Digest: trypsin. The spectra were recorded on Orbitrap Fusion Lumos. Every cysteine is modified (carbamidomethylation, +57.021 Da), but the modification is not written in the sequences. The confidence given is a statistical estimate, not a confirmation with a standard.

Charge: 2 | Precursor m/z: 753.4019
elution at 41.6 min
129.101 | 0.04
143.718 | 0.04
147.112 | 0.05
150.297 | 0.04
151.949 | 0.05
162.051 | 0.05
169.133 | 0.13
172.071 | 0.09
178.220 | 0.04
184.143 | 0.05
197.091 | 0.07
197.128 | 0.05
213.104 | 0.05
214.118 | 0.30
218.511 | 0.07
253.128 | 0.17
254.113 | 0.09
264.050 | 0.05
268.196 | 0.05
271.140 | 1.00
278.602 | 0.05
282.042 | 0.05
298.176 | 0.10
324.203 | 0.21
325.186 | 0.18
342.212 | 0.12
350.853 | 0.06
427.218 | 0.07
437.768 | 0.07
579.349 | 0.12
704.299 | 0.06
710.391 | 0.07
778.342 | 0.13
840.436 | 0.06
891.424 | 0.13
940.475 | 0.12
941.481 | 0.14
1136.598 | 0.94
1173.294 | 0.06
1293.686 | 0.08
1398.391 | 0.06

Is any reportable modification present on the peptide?
The answer is no.

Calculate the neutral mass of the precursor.
The value is 1504.789 Da, the product of (m/z − 1.00728) and 2.

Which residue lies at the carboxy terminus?
The residue is lysine (K).

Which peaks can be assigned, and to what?
- y1, 147.112
- y5, 579.349
- y6, 710.391
- y8, 940.475
- y10, 1136.598
- b2, 214.118
- b3, 271.140
- y1-H2O, 129.101
- b2-NH3, 197.091
- b3-H2O, 253.128
- b3-NH3, 254.113
- int(VP-CO), 169.133
- int(NG), 172.071
- int(VP), 197.128
- int(PVT), 298.176
- int(PVTE), 427.218
- y8 13C, 941.481

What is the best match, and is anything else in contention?
- VNGVPVTEMGYLVK	0.99